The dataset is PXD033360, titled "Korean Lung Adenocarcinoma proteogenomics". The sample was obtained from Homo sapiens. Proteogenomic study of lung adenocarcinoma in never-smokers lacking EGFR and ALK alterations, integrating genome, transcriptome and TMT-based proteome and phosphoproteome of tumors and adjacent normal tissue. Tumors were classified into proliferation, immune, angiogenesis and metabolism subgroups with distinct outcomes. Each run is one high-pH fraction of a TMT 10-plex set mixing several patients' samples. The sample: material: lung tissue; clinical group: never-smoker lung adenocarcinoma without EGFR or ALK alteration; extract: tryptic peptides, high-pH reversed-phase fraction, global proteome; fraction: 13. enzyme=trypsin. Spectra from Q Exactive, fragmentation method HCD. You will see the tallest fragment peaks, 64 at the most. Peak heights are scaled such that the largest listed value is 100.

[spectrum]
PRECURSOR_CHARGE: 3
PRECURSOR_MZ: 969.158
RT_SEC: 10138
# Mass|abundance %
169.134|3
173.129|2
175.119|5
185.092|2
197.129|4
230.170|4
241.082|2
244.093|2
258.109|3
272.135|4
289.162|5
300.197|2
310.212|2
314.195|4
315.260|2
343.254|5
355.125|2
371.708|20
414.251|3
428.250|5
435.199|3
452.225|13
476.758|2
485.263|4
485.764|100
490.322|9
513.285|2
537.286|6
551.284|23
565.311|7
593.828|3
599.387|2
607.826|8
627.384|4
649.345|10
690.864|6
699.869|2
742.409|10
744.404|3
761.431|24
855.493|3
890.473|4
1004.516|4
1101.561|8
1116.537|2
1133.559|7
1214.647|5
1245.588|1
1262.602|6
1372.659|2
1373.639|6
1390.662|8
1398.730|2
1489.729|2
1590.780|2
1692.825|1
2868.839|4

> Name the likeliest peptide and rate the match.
{"[+229.1629]-IFHDLDMLTTVQEENEPVIYNR": "very strong"}

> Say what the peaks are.
int. PV-CO = 169.13, y1 = 175.12, int. PV = 197.13, cleaved tag = 230.17, int. EN = 244.09, int. QE = 258.11, y2-NH3 = 272.14, y2 = 289.16, int. PVI = 310.21, b3(2+) = 314.20, a1 = 315.26, b1 = 343.25, b4(2+) = 371.71, b5(2+) = 428.25, y3-NH3 = 435.20, y3 = 452.23, b6-H2O(2+) = 476.76, b6(2+) = 485.76, b2 = 490.32, b7(2+) = 551.28, y4 = 565.31, a3 = 599.39, b8(2+) = 607.83, b3 = 627.38, b9-H2O(2+) = 649.35, b10-H2O(2+) = 699.87, b4 = 742.41, y6-NH3 = 744.40, y6 = 761.43, b5 = 855.49, y7 = 890.47, y8 = 1004.52, b7 = 1101.56, y9-NH3 = 1116.54, y9 = 1133.56, b8 = 1214.65, y10 = 1262.60, y11-H2O = 1372.66, y11-NH3 = 1373.64, y11 = 1390.66, b10-H2O = 1398.73, y12 = 1489.73, y13 = 1590.78

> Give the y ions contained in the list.
y1, y2, y3, y4, y6, y7, y8, y9, y10, y11, y12 and y13.

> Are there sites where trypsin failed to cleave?
No missed sites.

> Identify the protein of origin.
Serine beta-lactamase-like protein LACTB, mitochondrial (LACTB, P83111), residues 350 to 371.

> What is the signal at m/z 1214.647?
m/z 1214.647 is b8: the first 8 residues (IFHDLDML), charge 1+.